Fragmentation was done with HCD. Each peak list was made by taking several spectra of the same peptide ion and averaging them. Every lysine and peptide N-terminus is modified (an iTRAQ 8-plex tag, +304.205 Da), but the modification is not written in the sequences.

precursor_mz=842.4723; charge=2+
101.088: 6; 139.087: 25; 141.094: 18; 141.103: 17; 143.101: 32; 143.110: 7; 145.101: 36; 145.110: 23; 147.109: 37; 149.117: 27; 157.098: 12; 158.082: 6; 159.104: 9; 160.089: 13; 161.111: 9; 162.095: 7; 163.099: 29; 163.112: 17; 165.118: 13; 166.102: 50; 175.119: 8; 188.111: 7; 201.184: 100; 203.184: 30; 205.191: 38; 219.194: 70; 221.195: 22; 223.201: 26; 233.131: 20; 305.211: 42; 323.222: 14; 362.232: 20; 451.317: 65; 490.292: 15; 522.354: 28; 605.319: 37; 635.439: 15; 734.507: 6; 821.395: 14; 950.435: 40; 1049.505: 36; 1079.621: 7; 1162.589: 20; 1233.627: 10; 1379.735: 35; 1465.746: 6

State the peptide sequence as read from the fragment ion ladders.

For precursor m/z 842.4723 and charge 2+: neutral mass 1682.930 Da.

Starting from water plus a proton (19.018), the y series reads from the C-terminus:
y1 451.317: +432.299 = K(+304.21)
y2 522.354: +71.037 = A
y3 635.439: +113.085 = L/I
y4 734.507: +99.068 = V
y? 1079.621: +345.114 = unidentified residues
Step from the last y ion to MH+: 604.32 = a mass that would fit H + Y, or N + W, after taking off the terminal +304.21

b series, N-terminal residue first, counted from a proton (1.007):
b1 362.232: +361.225 = G with the terminal +304.21
b2 490.292: +128.060 = Q
b3 605.319: +115.027 = D
b5 821.395: +216.076 = a mass that would fit C + L/I, or D + T, or E + S
b6 950.435: +129.040 = E
b7 1049.505: +99.070 = V
b8 1162.589: +113.084 = L/I
b9 1233.627: +71.038 = A
Last b -> MH+ - H2O (whole peptide): 432.30 = K(+304.21)

What the steps support is GQD<216.076>EVLAK; they leave the rest open. L = Leu or Ile.

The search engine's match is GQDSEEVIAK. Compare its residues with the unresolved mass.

216.076: SE, 216.075 by calculation
The whole peptide comes to 1682.930 Da, against 1682.930 measured.

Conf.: confident, 99%
Labelled peaks: 305.211 is cleaved tag | 362.232 is b1+ | 451.317 is y1+ | 490.292 is b2+ | 522.354 is y2+ | 605.319 is b3+ | 635.439 is y3+ | 734.507 is y4+ | 821.395 is b5+ | 950.435 is b6+ | 1049.505 is b7+ | 1079.621 is y7+ | 1162.589 is b8+ | 1233.627 is b9+